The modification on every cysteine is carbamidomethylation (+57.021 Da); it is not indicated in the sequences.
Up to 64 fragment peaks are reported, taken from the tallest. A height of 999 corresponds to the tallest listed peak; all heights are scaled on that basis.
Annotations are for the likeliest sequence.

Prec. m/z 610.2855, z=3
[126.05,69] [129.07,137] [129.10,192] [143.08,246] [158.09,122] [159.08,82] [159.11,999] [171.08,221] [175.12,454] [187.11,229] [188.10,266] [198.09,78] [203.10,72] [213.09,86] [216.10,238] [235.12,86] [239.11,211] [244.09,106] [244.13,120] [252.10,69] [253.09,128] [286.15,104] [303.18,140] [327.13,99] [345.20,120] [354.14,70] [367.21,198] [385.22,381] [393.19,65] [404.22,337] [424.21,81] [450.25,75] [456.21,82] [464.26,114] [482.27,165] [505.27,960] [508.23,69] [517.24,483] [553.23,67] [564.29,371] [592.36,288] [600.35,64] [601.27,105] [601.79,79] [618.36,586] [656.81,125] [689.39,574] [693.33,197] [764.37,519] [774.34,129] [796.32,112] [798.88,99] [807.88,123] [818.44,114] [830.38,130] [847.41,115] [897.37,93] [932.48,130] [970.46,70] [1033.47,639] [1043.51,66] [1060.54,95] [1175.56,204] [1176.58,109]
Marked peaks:
y1	175.12
y3	303.18
y4	404.22
y5	505.27
y6	618.36
y7	689.39
y7++	345.20
y8	818.44
y9	932.48
y10	1060.54
y11	1175.56
y12++	656.81
b2	216.10
b8	897.37
y1-NH3	158.09
y3-NH3	286.15
y6-H2O	600.35
y10-NH3	1043.51
b2-H2O	198.09
b3-H2O	327.13
a2	188.10
THD internal	354.14
Proposed sequence: NTEATHDQNEALTTGAR, probability 99%
Calculated monoisotopic mass: 1827.8347 Da | Error: -0.0 ppm | Intensity explained: 39% | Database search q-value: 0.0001 | From protein: Cytoskeleton protein RodZ (rodZ, Q7ABM8) | Position in protein: 2-18 | Measured neutral mass: 1827.835 Da

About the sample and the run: Sampled organism(s): Escherichia coli. Digested with trypsin. The spectra come from Q Exactive, and fragmentation was by HCD.